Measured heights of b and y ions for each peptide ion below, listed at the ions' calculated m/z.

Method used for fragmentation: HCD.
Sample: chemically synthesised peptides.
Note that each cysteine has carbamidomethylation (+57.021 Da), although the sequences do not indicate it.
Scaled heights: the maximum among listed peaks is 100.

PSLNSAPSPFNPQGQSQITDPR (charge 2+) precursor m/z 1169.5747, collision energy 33
    175.119 / 10 (y1)
    185.092 / 6 (b2)
    272.172 / 100 (y2)
    298.176 / 4 (b3)
    412.219 / 9 (b4)
    488.246 / 2 (y4)
    499.251 / 2 (b5)
    570.288 / 3 (b6)
    754.373 / 2 (b8)
    792.892 / 2 (y14++)
    816.421 / 4 (y7)
    1001.501 / 7 (y9)
    1112.537 / 4 (b11)
    1226.612 / 19 (y11)
    1340.655 / 6 (y12)
    1584.776 / 7 (y14)
    1671.808 / 3 (y15)
    1768.861 / 16 (y16)
    1926.930 / 2 (y18)

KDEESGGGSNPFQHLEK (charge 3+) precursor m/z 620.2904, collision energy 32
    147.113 / 54 (y1)
    244.129 / 9 (b2)
    263.653 / 4 (y4++)
    276.155 / 23 (y2)
    295.127 / 3 (b5++)
    327.682 / 1 (y5++)
    352.148 / 11 (b7++)
    373.172 / 23 (b3)
    380.659 / 2 (b8++)
    389.239 / 12 (y3)
    424.175 / 6 (b9++)
    449.743 / 100 (y7++)
    502.214 / 11 (b4)
    506.764 / 12 (y8++)
    526.298 / 30 (y4)
    529.723 / 9 (b11++)
    550.280 / 8 (y9++)
    589.246 / 15 (b5)
    607.302 / 1 (y11++)
    635.812 / 1 (y12++)
    646.268 / 12 (b6)
    654.357 / 25 (y5)
    679.328 / 4 (y13++)
    703.289 / 12 (b7)
    735.816 / 3 (b14++)
    743.850 / 3 (y14++)
    760.311 / 26 (b8)
    792.358 / 3 (b15++)
    801.425 / 43 (y6)
    808.371 / 1 (y15++)
    847.343 / 29 (b9)
    856.879 / 5 (b16++)
    865.884 / 8 (y16++)
    898.478 / 83 (y7)
    961.386 / 33 (b10)
    1012.521 / 8 (y8)
    1058.438 / 1 (b11)
    1099.553 / 2 (y9)
    1205.507 / 3 (b12)
    1213.596 / 1 (y11)
    1333.566 / 2 (b13)

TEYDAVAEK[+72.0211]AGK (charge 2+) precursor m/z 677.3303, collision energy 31
    147.113 / 10 (y1)
    204.134 / 14 (y2)
    231.098 / 100 (b2)
    275.171 / 16 (y3)
    394.161 / 6 (b3)
    475.287 / 25 (y4)
    509.188 / 8 (b4)
    562.285 / 3 (y10++)
    575.767 / 1 (b10++)
    580.225 / 5 (b5)
    604.278 / 1 (b11++)
    604.330 / 18 (y5)
    626.806 / 1 (y11++)
    675.367 / 71 (y6)
    679.293 / 1 (b6)
    750.330 / 3 (b7)
    774.436 / 41 (y7)
    845.473 / 35 (y8)
    960.500 / 31 (y9)
    1123.563 / 56 (y10)

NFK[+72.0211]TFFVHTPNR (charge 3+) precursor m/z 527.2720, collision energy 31
    175.119 / 36 (y1)
    193.611 / 4 (y3++)
    244.135 / 5 (y4++)
    262.119 / 22 (b2)
    289.162 / 12 (y2)
    312.664 / 23 (y5++)
    362.198 / 27 (y6++)
    386.215 / 100 (y3)
    435.733 / 17 (y7++)
    462.235 / 17 (b3)
    478.747 / 2 (b7++)
    487.262 / 86 (y4)
    509.267 / 36 (y8++)
    547.277 / 1 (b8++)
    559.791 / 52 (y9++)
    563.282 / 1 (b4)
    624.321 / 84 (y5)
    659.849 / 44 (y10++)
    703.349 / 2 (b11++)
    723.390 / 45 (y6)
    733.383 / 13 (y11++)
    857.419 / 1 (b6)
    870.458 / 33 (y7)
    956.488 / 2 (b7)
    1017.526 / 19 (y8)
    1118.574 / 10 (y9)

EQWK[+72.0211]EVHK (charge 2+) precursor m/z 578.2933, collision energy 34
    147.113 / 23 (y1)
    258.108 / 31 (b2)
    284.172 / 59 (y2)
    356.703 / 4 (y5++)
    383.240 / 27 (y3)
    444.188 / 2 (b3)
    449.743 / 22 (y6++)
    512.283 / 50 (y4)
    513.772 / 2 (y7++)
    644.304 / 2 (b4)
    712.399 / 77 (y5)
    773.346 / 2 (b5)
    872.415 / 1 (b6)
    898.478 / 100 (y6)
    1026.537 / 1 (y7)

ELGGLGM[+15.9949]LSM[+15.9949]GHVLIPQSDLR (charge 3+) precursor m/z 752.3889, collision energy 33
    175.119 / 7 (y1)
    243.134 / 11 (b2)
    288.203 / 33 (y2)
    300.155 / 2 (b3)
    357.177 / 5 (b4)
    358.190 / 8 (y6++)
    403.230 / 2 (y3)
    470.261 / 1 (b5)
    490.262 / 4 (y4)
    589.338 / 2 (y10++)
    617.849 / 1 (y11++)
    618.321 / 2 (y5)
    691.366 / 2 (y12++)
    714.355 / 1 (b14++)
    715.373 / 100 (y6)
    734.882 / 8 (y13++)
    791.424 / 7 (y14++)
    828.457 / 17 (y7)
    864.942 / 2 (y15++)
    893.453 / 19 (y16++)
    941.541 / 28 (y8)
    949.995 / 2 (y17++)
    978.506 / 1 (y18++)
    1007.016 / 5 (y19++)
    1040.610 / 16 (y9)
    1177.669 / 5 (y10)
    1234.690 / 12 (y11)
    1381.726 / 2 (y12)
    1468.758 / 2 (y13)

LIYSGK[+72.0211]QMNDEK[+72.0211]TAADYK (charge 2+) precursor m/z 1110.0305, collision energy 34
    147.113 / 30 (y1)
    227.175 / 78 (b2)
    310.176 / 100 (y2)
    390.239 / 9 (b3)
    425.203 / 39 (y3)
    477.271 / 9 (b4)
    496.240 / 46 (y4)
    534.292 / 5 (b5)
    567.277 / 50 (y5)
    668.325 / 75 (y6)
    734.408 / 9 (b6)
    862.467 / 7 (b7)
    868.441 / 31 (y7)
    993.507 / 10 (b8)
    997.484 / 29 (y8)
    1112.511 / 35 (y9)
    1226.554 / 60 (y10)
    1357.594 / 56 (y11)
    1485.653 / 33 (y12)
    1685.769 / 7 (y13)
    1742.790 / 16 (y14)
    1829.822 / 12 (y15)

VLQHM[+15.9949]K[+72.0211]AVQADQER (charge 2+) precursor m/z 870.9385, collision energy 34
    175.119 / 64 (y1)
    432.220 / 46 (y3)
    625.313 / 39 (b5)
    746.343 / 85 (y6)
    845.411 / 61 (y7)
    916.448 / 100 (y8)
    1116.564 / 95 (y9)

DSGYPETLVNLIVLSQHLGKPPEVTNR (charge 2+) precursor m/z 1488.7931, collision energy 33
    175.119 / 12 (y1)
    489.278 / 9 (y4)
    812.426 / 100 (y7)
    997.543 / 22 (y9)
    1247.686 / 18 (y11)
    1462.776 / 12 (y13)
    1575.860 / 10 (y14)
    1674.929 / 12 (y15)

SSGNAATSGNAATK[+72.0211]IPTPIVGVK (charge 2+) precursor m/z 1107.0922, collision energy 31
    147.113 / 6 (y1)
    175.071 / 3 (b2)
    246.181 / 1 (y2)
    303.203 / 14 (y3)
    346.136 / 5 (b4)
    402.271 / 17 (y4)
    417.173 / 8 (b5)
    488.210 / 11 (b6)
    515.355 / 2 (y5)
    589.258 / 8 (b7)
    612.408 / 29 (y6)
    645.800 / 1 (b14++)
    676.290 / 3 (b8)
    713.456 / 2 (y7)
    750.868 / 1 (b16++)
    810.508 / 100 (y8)
    847.354 / 1 (b10)
    918.391 / 10 (b11)
    923.592 / 18 (y9)
    989.428 / 5 (b12)
    1123.708 / 7 (y10)
    1224.756 / 11 (y11)
    1290.592 / 1 (b14)
    1295.793 / 15 (y12)
    1366.830 / 5 (y13)
    1403.676 / 8 (b15)
    1537.895 / 4 (y15)
    1601.777 / 1 (b17)
    1624.927 / 1 (y16)
    1725.974 / 6 (y17)
    1797.012 / 1 (y18)
    1868.049 / 1 (y19)

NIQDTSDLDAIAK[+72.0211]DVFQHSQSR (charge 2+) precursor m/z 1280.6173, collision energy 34
    175.119 / 17 (y1)
    228.134 / 29 (b2)
    262.151 / 12 (y2)
    356.193 / 18 (b3)
    390.210 / 14 (y3)
    471.220 / 8 (b4)
    477.242 / 37 (y4)
    572.267 / 10 (b5)
    614.300 / 39 (y5)
    742.359 / 31 (y6)
    774.326 / 6 (b7)
    889.427 / 35 (y7)
    988.496 / 63 (y8)
    1103.523 / 48 (y9)
    1303.639 / 33 (y10)
    1374.676 / 100 (y11)
    1487.760 / 31 (y12)
    1558.797 / 47 (y13)
    1673.824 / 28 (y14)
    1786.908 / 12 (y15)
    1901.935 / 7 (y16)

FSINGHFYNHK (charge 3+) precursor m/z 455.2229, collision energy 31
    147.113 / 100 (y1)
    235.108 / 15 (b2)
    284.172 / 3 (y2)
    398.215 / 5 (y3)
    451.717 / 3 (y7++)
    462.235 / 1 (b4)
    508.738 / 17 (y8++)
    561.278 / 6 (y4)
    565.281 / 13 (y9++)
    608.797 / 18 (y10++)
    656.315 / 1 (b6)
    708.346 / 11 (y5)
    845.405 / 3 (y6)
    902.427 / 3 (y7)
    1016.470 / 4 (y8)
    1080.490 / 1 (b9)